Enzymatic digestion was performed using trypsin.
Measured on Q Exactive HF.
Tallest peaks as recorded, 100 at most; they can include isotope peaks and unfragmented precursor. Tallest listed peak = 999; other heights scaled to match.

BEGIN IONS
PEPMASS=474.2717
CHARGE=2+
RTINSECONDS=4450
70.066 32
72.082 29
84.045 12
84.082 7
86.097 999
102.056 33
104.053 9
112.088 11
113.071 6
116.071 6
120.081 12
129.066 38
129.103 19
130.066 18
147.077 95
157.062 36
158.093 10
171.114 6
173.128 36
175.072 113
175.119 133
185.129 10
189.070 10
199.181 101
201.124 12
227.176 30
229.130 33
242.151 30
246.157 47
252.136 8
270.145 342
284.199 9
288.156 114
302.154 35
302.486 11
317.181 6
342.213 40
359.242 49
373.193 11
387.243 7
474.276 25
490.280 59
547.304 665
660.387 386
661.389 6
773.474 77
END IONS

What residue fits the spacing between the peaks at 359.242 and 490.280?
The distance between the peaks is 131.038, which fits the residue mass of methionine (M), 131.040.

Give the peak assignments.
175.119 y1 +R, 246.157 y2 +A, 359.242 y3 +L, 490.280 y4 +M, 547.304 y5 +G, 660.387 y6 +L, 773.474 y7 +L, 387.243 y7²⁺, 175.072 b2 +SS, 288.156 b3 +L, 158.093 y1-NH3, 229.130 y2-NH3, 342.213 y3-NH3, 157.062 b2-H2O, 270.145 b3-H2O, 147.077 a2, 171.114 int(LG), 173.128 int(SL-CO), 185.129 int(LA), 189.070 int(GM), 199.181 int(LL-CO), 201.124 int(SL), 227.176 int(LL), 284.199 int(LLG), 302.154 int(LGM), 373.193 int(GMLA), 86.097 Imm-L/I, 104.053 Imm-M, 112.088 Imm-R-NH3, 661.389 y6 13C

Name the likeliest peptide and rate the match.
SSLLGMLAR (confidence 99%)

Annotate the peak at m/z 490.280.
That peak, m/z 490.280, is y4: the last 4 residues (MLAR), charge 1+.